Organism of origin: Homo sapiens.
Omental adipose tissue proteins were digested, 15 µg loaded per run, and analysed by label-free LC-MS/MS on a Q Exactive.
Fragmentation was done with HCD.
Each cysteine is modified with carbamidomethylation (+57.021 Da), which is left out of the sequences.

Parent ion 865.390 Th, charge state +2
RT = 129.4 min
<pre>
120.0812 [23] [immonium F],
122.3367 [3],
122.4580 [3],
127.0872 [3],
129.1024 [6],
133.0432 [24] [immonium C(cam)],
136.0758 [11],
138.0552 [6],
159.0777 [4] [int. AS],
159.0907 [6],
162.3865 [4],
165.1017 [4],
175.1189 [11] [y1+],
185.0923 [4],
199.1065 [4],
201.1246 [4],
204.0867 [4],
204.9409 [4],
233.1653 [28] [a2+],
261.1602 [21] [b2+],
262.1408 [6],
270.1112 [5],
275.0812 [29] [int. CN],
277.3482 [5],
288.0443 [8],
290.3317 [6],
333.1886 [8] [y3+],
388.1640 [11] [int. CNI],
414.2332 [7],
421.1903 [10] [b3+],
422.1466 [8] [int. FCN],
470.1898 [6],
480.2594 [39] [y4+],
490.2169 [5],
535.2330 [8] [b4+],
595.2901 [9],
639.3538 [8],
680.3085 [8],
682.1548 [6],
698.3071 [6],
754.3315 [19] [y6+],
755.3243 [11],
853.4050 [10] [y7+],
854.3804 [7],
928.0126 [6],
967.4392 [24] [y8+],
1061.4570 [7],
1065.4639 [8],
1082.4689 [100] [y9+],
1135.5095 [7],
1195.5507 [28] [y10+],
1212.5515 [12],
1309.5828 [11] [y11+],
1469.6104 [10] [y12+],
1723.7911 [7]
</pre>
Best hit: LFCNIN[Deamidated]NVCNFASR (90%); or LFCNINNVCN[Deamidated]FASR (5%)
Modifications: deamidation on N6; Formula: C73H112N22O23S2; Protein match: Collagen alpha-1(IV) chain (COL4A1, P02462); Position in protein: 1503-1516; Observed mass: 1728.765 Da